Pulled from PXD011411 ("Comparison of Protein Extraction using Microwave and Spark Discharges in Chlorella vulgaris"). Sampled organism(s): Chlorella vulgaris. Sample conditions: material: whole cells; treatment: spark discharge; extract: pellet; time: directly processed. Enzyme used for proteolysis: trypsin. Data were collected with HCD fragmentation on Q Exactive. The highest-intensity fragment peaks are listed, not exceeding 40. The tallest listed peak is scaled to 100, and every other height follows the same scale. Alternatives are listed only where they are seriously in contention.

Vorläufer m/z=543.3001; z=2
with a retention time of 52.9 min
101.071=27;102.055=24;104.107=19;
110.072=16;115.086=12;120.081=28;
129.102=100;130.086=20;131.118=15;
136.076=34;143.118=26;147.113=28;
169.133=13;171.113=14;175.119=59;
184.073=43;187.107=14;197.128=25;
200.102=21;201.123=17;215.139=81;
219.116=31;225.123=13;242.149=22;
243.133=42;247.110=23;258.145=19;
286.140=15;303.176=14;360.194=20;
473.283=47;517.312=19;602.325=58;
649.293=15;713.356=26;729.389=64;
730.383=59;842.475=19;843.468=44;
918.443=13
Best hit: ELLQEGIQR
Probability correct: 0.99
Precursor error: -1.9 ppm | Backbone bonds with an ion: 6 of 8 | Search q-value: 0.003 | Protein match: Transaldolase (D9Q98_003918, A0A9D4TRB4) | Taxon: Chlorella vulgaris | Residues the ladder does not order: E1-L2, G6-I7
Peak annotations:
101.071  immonium Q
102.055  a1
175.119  y1
215.139  a2
225.123  b2-H2O
243.133  b2
303.176  y2
473.283  y4
602.325  y5
713.356  y6-NH3
730.383  y6
843.468  y7